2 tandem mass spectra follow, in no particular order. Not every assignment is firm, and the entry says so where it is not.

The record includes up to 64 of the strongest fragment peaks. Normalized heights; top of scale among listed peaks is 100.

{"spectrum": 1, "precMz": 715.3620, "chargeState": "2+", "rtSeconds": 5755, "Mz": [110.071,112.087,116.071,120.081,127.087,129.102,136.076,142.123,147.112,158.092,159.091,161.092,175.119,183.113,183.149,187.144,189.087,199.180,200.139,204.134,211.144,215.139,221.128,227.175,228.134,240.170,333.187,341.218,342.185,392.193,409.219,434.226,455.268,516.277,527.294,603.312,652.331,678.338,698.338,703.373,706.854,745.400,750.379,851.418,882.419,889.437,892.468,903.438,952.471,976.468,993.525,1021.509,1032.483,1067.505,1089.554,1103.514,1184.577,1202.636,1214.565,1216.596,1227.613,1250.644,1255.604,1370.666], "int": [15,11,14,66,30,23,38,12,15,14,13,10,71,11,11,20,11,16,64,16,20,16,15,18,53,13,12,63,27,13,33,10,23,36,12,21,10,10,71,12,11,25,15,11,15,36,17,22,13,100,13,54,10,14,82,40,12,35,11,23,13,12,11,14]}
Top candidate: [+57.0215]-RIAEFAFEYAR
ID confidence: 75%
Ion assignments: 175.119 is y1, 120.081 is Imm-F, 1021.509 is b8, 1103.514 is y9, 136.076 is Imm-Y, 409.219 is y3, 745.400 is b6, 1216.596 is y10, 903.438 is y7, 892.468 is b7, 158.092 is y1-NH3, 1227.613 is a10, 392.193 is y3-NH3, 1184.577 is b9, 527.294 is b4, 706.854 is parent-NH3++, 1255.604 is b10, 112.087 is Imm-R-NH3, 1032.483 is y8

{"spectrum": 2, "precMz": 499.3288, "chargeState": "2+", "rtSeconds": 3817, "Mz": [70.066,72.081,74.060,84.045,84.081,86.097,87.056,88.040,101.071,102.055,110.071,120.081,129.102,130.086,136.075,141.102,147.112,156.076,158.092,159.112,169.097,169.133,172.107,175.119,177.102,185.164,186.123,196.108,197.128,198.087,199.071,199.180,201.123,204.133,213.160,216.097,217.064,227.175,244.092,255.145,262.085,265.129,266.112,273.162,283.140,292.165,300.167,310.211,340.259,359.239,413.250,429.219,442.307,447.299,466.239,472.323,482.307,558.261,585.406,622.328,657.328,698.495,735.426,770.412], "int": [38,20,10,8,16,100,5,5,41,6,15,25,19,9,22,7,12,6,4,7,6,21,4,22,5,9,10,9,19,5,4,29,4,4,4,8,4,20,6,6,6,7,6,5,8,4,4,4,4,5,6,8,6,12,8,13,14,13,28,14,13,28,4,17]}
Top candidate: NK[+57.0215]LILIAR
ID confidence: 70%
Lower-ranked matches: [+57.0215]-NKLILIAR, probability 20%
Positional isomers that this scan does not fully resolve.
Source protein: 4-aminobutyrate aminotransferase, mitochondrial (Abat, P61922); Protein positions: 451-458
Ion assignments under the best match: 86.097 is Imm-L/I, 585.406 is y5, 698.495 is y6, 175.119 is y1, 472.323 is y4, 283.140 is b2-NH3, 442.307 is y7++, 413.250 is b3, 87.056 is a1, 359.239 is y3, 340.259 is internal LIL, 158.092 is y1-NH3, 300.167 is b2

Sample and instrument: The sample analysed here came from Mus musculus. Sample conditions: genotype: wild type. Enzyme: trypsin. Precursors were fragmented using HCD; instrument: Q Exactive Plus.